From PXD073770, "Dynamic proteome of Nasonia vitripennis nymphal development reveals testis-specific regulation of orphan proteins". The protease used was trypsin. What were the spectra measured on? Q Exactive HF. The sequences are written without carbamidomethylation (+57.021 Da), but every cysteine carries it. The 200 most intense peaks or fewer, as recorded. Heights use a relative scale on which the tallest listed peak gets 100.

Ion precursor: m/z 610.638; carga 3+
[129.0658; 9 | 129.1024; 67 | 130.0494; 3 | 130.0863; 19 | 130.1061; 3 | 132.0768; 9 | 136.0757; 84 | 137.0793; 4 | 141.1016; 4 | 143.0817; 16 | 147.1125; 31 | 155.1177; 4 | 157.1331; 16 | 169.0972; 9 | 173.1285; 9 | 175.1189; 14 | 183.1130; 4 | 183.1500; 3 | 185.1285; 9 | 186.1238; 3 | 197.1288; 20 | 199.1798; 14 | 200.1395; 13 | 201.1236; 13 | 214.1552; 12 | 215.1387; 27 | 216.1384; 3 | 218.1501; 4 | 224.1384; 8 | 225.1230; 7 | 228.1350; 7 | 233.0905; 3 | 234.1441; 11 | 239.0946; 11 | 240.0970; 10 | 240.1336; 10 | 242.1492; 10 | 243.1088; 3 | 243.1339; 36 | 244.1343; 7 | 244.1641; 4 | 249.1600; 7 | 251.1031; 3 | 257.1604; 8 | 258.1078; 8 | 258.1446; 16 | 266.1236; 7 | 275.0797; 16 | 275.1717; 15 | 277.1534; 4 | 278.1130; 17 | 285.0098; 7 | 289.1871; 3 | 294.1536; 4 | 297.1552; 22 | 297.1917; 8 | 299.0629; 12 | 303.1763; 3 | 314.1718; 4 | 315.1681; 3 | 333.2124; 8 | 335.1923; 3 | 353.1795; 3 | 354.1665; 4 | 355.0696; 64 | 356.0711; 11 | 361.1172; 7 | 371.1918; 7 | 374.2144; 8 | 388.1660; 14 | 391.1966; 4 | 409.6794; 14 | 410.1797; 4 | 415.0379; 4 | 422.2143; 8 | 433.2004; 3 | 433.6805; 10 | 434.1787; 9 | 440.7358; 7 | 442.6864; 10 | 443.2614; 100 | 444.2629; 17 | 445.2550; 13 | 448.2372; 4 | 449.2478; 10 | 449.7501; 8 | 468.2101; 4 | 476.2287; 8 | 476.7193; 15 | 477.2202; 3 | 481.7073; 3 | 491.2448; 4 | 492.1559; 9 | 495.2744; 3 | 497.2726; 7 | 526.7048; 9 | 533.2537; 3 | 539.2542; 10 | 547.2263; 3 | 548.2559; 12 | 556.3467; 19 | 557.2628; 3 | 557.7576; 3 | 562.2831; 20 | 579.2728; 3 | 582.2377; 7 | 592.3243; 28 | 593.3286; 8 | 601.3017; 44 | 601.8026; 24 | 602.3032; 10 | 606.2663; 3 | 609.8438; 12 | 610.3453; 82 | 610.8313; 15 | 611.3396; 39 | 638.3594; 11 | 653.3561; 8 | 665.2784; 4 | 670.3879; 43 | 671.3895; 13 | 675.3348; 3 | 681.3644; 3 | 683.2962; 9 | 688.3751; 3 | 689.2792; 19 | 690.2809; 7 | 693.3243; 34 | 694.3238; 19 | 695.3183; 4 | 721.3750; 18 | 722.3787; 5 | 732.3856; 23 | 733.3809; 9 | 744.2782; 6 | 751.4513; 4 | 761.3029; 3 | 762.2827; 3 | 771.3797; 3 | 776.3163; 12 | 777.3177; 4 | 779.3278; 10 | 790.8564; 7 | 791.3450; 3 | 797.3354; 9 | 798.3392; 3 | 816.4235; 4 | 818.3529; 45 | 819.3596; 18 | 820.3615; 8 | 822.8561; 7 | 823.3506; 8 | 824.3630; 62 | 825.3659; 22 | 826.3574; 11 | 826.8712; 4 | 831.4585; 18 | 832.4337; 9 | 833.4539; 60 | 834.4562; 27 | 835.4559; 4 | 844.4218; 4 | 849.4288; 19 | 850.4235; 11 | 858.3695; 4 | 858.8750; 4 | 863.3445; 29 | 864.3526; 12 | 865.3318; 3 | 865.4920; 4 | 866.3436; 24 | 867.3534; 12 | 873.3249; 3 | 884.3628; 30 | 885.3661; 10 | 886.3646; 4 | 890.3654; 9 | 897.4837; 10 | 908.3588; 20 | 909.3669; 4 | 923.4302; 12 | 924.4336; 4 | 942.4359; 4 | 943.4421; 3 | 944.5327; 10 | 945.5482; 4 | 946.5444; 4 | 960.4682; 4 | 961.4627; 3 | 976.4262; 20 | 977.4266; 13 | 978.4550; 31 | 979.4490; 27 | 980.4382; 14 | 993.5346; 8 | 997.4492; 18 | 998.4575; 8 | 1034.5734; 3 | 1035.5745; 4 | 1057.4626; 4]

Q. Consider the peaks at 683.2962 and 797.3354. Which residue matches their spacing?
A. The distance between the peaks is 114.0392, which fits the residue mass of asparagine (N), 114.0429.

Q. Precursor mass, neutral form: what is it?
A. 1828.892 Da; that is (m/z − 1.00728) times 3.

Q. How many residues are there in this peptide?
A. It has 16 residues.

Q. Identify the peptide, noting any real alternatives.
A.
- GVHQCTNSLYNLPAQK - high, 99%

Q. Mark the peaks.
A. 443.26: y4, 136.08: immonium Y, 129.10: a2, 833.45: y7, 670.39: y6, 147.11: y1, 884.36: b8, 834.46: y7 iso1, 297.16: internal PAQ, 130.09: y1-NH3, 556.35: y5, 997.45: b9, 444.26: y4 iso1, 258.14: y2-NH3, 275.17: y2, 980.44: b9-NH3, 671.39: y6 iso1, 885.37: b8 iso1, 779.33: b7-H2O, 433.68: b8-H2O²⁺, 442.69: b8²⁺, 683.30: b6, 434.18: b8-H2O²⁺ iso1, 797.34: b7, 257.16: y2-H2O, 422.21: b4, 998.46: b9 iso1, 653.36: y6-NH3, 582.24: b5, 665.28: b6-H2O, 886.36: b8 iso2, 835.46: y7 iso2, 816.42: y7-NH3, 294.15: b3, 391.20: internal LYN, 137.08: immonium Y iso1, 315.17: internal NSL, 798.34: b7 iso1, 130.11: a2 iso1

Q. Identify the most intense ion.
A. Peak m/z 443.2614 -> y4: the last 4 residues (PAQK), charge 1+.

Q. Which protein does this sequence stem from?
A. Protein Skeletor (A0A7M7IV89), residues 465 to 480; it is shared, with other genes numbering 3.

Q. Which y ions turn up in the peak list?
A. y1, y2, y4, y5, y6 and y7.

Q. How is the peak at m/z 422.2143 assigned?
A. It is b4 at m/z 422.2143: the first 4 residues (GVHQ), charge 1+.